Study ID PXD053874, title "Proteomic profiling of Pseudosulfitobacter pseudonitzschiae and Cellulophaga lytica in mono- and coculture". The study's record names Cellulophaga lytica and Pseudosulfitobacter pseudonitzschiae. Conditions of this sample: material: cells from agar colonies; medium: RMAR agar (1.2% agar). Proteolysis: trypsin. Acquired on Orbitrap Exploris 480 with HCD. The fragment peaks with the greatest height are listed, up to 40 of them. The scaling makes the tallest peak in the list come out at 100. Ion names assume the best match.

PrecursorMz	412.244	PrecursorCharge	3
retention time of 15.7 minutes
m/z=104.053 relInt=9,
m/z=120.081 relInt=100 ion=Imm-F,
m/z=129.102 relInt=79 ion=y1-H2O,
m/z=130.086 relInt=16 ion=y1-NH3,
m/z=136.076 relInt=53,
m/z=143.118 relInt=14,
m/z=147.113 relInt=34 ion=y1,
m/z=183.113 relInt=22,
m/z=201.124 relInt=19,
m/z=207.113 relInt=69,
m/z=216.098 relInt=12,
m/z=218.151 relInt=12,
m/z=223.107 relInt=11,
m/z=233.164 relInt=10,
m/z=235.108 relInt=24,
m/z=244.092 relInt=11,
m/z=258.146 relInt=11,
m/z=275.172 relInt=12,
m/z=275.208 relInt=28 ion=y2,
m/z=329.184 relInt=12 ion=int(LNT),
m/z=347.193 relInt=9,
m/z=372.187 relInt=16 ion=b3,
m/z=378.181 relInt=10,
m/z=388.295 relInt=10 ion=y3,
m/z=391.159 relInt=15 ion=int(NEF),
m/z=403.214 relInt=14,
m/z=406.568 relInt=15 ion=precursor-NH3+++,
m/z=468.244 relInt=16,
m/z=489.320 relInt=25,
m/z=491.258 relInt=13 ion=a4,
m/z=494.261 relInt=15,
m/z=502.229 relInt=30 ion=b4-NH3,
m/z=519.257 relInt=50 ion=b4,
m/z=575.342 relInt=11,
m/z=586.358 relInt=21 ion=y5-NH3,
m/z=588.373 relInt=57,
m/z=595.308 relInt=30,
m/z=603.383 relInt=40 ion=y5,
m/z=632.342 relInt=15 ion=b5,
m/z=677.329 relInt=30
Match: KNEFLNTIKK (secure, 98%)
Explained intensity: 49%; Cleavages seen: 6 of 9; From protein: Two component regulator three Y domain-containing protein (Celly_3254, F0RF55); Position in protein: 807-816; Protein's organism: Cellulophaga lytica